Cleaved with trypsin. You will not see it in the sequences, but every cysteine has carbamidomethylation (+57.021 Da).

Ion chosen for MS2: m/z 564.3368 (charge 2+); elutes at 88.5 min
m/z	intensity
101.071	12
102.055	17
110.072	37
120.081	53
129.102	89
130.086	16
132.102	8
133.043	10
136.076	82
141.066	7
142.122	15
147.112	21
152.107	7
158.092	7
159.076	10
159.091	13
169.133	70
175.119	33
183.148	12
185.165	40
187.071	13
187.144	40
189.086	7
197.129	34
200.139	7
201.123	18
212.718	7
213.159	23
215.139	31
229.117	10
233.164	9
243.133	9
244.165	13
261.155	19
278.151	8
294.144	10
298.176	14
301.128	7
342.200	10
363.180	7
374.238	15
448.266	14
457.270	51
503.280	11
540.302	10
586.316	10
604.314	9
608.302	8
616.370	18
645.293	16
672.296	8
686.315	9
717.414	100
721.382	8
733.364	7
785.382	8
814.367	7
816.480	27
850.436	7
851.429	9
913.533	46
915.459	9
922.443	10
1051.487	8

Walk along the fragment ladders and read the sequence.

For the precursor at m/z 564.3368 in charge state 2+, the neutral mass is 1126.659 Da.

Take water plus a proton (19.018) as the start and read the y series from the C-terminus:
y1 147.112: +128.094 = K
y? 261.155: +114.043 = a gap consistent with N, or G + G
y? 374.238: +113.083 = L/I
y? 503.280: +129.042 = E
y? 616.370: +113.090 = L/I
y? 717.414: +101.044 = T
y? 816.480: +99.066 = V
y? 913.533: +97.053 = P
Last y ion to whole peptide (MH+): 214.13 = perhaps L/I + T (order unknown)

From these steps alone: {214.13}PVTLEL{114.043}K. Read L as L or I.

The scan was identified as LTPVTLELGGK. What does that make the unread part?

The gap of 214.13 is LT, calculated 214.132.
The gap of 114.043 is GG, calculated 114.043.
Peptide mass: 1126.660 Da (calculated).

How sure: secure, 99%
Identified fragments: 102.06: immonium E, 129.10: y1-H2O+, 130.09: y1-NH3+, 147.11: y1+, 187.14: a2+, 197.13: b2-H2O+, 215.14: b2+, 261.16: y3+, 298.18: TPV internal, 374.24: y4+, 448.27: y9-H2O++, 457.27: y9++, 503.28: y5+, 540.30: PVTLE internal, 616.37: y6+, 717.41: y7+, 816.48: y8+, 913.53: y9+